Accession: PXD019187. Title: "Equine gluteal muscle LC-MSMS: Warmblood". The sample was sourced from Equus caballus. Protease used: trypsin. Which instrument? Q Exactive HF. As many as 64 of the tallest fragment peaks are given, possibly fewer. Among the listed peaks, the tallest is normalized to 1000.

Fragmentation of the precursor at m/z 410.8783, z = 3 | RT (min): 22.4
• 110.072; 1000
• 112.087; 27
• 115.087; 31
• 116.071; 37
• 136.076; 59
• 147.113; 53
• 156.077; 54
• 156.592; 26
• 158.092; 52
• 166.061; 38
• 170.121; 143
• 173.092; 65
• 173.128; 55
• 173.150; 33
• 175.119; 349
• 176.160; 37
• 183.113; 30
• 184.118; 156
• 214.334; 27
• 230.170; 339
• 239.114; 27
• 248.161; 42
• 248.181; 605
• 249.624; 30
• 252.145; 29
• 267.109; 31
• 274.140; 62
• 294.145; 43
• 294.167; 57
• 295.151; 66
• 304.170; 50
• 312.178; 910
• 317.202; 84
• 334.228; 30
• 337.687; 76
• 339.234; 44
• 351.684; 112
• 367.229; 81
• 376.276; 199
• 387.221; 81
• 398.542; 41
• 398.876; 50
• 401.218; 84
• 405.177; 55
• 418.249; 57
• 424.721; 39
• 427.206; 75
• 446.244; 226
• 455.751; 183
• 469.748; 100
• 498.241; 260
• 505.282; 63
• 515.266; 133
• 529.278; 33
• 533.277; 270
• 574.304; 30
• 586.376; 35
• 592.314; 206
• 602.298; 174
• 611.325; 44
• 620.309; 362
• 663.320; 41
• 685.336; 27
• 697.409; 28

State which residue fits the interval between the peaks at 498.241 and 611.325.
Subtraction gives 113.084, which matches the residue mass of leucine or isoleucine (L/I) (113.084).

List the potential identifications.
#1 (+229.16)-SESSIADHR (confidence 99%)

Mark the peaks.
imm H at 110.072, imm R-NH3 at 112.087, y2++ at 156.592, y1-NH3 at 158.092, y1 at 175.119, intact tag at 230.170, y4++ at 249.624, y2-H2O at 294.167, y2-NH3 at 295.151, y2 at 312.178, b1 at 317.202, a2 at 418.249, y3 at 427.206, b2 at 446.244, y4 at 498.241, a3 at 505.282, b3-H2O at 515.266, b3 at 533.277, a4 at 592.314, b4-H2O at 602.298, y5 at 611.325, b4 at 620.309

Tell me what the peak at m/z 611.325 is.
m/z 611.325 is labelled y5, which refers to the last 5 residues (IADHR), charge 1+.

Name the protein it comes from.
Muscular LMNA interacting protein (MLIP, F7DV91), residues 685 to 693.

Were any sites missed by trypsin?
No.